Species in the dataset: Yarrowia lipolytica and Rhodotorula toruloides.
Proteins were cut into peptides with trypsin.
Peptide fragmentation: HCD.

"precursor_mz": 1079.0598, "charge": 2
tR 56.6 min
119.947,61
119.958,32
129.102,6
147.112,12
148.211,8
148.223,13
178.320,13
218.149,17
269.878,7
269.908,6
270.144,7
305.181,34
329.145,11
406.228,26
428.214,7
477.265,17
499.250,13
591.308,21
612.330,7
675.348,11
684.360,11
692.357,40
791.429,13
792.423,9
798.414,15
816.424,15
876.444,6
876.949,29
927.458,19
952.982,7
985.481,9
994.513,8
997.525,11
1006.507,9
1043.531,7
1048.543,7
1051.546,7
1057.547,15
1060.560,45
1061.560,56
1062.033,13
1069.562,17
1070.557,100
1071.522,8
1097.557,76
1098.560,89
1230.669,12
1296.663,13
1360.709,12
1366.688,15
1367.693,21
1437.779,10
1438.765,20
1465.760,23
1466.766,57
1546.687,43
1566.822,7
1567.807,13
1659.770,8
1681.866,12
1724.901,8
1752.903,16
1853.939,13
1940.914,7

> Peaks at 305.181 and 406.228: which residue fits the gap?
The spacing of 101.047 matches threonine (T), whose residue mass is 101.048.

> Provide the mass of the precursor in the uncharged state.
Take the m/z, subtract 1.00728, multiply what remains by 2, and you get 2156.105 Da.

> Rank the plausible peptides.
- GLLNERDEGLPTAVTNATSAK: 0.99

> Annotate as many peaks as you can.
y1+ at 147.112 | y2+ at 218.149 | y3+ at 305.181 | y4+ at 406.228 | y5+ at 477.265 | y6+ at 591.308 | y7+ at 692.357 | y8+ at 791.429 | y11+ at 1060.560 | y13+ at 1230.669 | b7+ at 798.414 | b8+ at 927.458 | b10+ at 1097.557 | b13+ at 1366.688 | b14+ at 1465.760 | b15+ at 1566.822 | b17++ at 876.444 | y1-H2O+ at 129.102 | y11-NH3+ at 1043.531 | y19-NH3++ at 985.481 | b13-NH3++ at 675.348 | a10+ at 1069.562 | p-NH3++ at 1070.557 | internal-PTA at 270.144 | y11+ isotope at 1061.560 | b10+ isotope at 1098.560 | b13+ isotope at 1367.693
Probable co-eluting peptide: NVDVALPSATQNELDEEDAK, 2+, precursor 1079.51. Ions: b3+ at 329.145 | b4+ at 428.214 | b5+ at 499.250 | b6+ at 612.330 | y14+ at 1546.687 | y15+ at 1659.770